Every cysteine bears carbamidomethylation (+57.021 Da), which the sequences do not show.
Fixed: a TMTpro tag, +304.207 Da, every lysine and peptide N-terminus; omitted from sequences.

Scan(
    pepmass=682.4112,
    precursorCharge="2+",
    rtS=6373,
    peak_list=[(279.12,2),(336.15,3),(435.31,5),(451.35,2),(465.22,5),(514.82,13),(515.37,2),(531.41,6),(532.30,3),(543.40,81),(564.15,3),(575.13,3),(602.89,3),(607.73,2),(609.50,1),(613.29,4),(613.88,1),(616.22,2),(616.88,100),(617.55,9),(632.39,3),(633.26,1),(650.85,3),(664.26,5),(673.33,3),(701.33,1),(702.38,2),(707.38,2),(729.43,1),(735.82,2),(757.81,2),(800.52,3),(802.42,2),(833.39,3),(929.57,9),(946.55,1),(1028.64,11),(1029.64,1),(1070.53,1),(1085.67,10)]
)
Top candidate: LLPTAEVGFL (confidence 0.99)
Elemental formula: C59[13C]7H107N11[15N]2O17 | Calculated mass: 1362.8083 Da | Precursor error: -0.4 ppm | Matched intensity: 18% | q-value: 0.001 | Cleavage: one end was not made by the enzyme | Order not fixed by the main ion series: L1-L2, P3-A5, F9-L10
Peak annotations: y2 +FL (279.12), y3 +G (336.15), y4 +V (435.31), y8 (833.39), b2 +LL (531.41), b5 +PTA (800.52), b6 +E (929.57), b7 +V (1028.64), b8 +G (1085.67), precursor-H2O++ (673.33), b7 13C (1029.64)

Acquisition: The specimen is from Streptomyces formicae. Experimental condition: material: whole-cell biomass; medium: SFM agar; time: 5 days growth. The sample was digested using trypsin. Instrument: Orbitrap Eclipse, CID. Low-resolution MS/MS; allow 0.5 m/z on fragment masses.